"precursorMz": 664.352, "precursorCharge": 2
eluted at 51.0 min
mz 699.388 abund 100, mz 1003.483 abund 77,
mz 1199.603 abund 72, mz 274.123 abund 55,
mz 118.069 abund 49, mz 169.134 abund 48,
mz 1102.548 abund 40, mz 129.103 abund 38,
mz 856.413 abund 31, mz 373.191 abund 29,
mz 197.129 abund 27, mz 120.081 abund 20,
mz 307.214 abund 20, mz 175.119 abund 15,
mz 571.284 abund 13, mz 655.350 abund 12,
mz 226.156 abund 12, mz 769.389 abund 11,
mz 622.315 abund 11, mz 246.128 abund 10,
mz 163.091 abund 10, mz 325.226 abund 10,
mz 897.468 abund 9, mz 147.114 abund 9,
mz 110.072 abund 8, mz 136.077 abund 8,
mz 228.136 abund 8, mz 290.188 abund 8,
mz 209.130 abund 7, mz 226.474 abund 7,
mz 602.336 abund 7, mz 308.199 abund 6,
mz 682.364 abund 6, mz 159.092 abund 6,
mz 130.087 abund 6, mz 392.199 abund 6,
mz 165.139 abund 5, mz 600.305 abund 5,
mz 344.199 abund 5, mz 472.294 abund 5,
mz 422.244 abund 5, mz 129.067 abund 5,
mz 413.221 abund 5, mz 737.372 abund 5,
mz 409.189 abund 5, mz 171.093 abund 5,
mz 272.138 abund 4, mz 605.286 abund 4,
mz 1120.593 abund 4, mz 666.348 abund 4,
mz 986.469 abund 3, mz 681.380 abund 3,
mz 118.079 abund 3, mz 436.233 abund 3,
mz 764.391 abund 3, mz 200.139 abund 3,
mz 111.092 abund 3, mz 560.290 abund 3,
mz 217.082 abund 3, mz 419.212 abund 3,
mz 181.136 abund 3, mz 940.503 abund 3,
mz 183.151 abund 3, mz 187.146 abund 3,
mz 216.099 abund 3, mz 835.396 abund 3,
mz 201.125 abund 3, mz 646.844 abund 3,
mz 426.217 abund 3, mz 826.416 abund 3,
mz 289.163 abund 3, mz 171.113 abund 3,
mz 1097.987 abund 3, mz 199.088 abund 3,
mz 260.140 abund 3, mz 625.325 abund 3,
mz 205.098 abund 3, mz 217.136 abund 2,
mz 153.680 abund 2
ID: KPVFSFWFNR (high, 99%)
Molecular formula: C67H90N16O13
Calculated monoisotopic mass: 1326.6873 Da
Intensity explained: 40%
Bonds covered: 9 of 9
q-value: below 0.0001
Stretches of unproven order: none
Fragment annotation: 120.081 is immonium F, 159.092 is immonium W, 175.119 is y(1), 209.130 is b(2)-17, 226.156 is b(2), 272.138 is y(2)-17, 289.163 is y(2), 307.214 is b(3)-18, 308.199 is b(3)-17, 325.226 is b(3), 344.199 is internal PVF, 436.233 is y(3), 472.294 is b(4), 600.305 is y(9)^2, 605.286 is y(4)-17, 622.315 is y(4), 655.350 is precursor-18^2, 769.389 is y(5), 856.413 is y(6), 1003.483 is y(7), 1102.548 is y(8), 1199.603 is y(9)

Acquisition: The protease used was trypsin. Fragmentation technique: HCD.